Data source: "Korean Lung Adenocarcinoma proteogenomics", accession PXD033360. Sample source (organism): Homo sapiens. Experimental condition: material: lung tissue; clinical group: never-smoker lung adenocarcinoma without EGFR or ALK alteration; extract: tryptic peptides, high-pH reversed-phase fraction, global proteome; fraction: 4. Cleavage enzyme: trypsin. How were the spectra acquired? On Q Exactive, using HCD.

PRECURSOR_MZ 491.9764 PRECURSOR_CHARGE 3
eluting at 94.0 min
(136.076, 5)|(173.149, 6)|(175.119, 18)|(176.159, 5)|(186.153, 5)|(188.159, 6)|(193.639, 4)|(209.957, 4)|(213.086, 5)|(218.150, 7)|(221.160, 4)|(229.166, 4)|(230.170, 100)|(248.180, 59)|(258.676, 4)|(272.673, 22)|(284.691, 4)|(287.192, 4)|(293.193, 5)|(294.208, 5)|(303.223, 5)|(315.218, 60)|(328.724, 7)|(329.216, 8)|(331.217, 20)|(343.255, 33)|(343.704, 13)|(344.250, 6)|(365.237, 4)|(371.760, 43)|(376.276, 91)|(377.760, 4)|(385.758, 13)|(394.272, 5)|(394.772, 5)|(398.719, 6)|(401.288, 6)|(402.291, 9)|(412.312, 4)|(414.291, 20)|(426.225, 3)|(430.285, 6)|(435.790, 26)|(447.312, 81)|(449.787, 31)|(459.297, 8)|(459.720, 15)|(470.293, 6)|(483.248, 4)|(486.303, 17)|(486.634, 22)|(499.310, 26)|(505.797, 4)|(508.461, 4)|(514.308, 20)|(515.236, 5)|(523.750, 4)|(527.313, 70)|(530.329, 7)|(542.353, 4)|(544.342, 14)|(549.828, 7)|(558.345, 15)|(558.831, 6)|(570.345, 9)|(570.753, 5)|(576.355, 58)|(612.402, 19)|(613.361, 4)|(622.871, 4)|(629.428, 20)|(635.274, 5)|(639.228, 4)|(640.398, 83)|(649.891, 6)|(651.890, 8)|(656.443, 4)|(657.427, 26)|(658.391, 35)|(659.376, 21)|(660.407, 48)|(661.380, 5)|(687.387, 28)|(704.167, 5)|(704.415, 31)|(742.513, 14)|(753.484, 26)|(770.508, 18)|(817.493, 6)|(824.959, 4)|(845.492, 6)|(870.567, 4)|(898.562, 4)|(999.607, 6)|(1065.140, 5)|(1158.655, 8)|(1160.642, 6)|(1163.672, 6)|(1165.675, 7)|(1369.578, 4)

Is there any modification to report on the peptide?
Yes, as follows: a TMT 6/10/11-plex tag on the N-terminus and a TMT 6/10/11-plex tag on K9.

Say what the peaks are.
376.276 is y1 +K(tmt), 447.312 is y2 +A, 576.355 is y3 +E, 704.415 is y4 +Q, 817.493 is y5 +L, 193.639 is b1++ +(tmt)-R, 544.342 is b3 +TG, 272.673 is b3++, 657.427 is b4 +I, 329.216 is b4++, 770.508 is b5 +L, 385.758 is b5++, 898.562 is b6 +Q, 449.787 is b6++, 514.308 is b7++ +E, 549.828 is b8++ +A, 430.285 is y2-NH3, 558.345 is y3-H2O, 687.387 is y4-NH3, 343.704 is y4-H2O++, 470.293 is b2-NH3, 527.313 is b3-NH3, 640.398 is b4-NH3, 753.484 is b5-NH3, 505.797 is b7-NH3++, 629.428 is a4, 742.513 is a5, 870.567 is a6, 486.303 is prec-NH3+++, 230.170 is whole tag, 486.634 is prec-NH3+++ M+1

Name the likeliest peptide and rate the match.
(tmt)-RTGILQEAK(tmt)
Est. probability: 0.99

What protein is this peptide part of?
Synaptopodin-2 (SYNPO2, Q9UMS6), residues 680 to 688.

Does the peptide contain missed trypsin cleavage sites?
missed=1; after R1.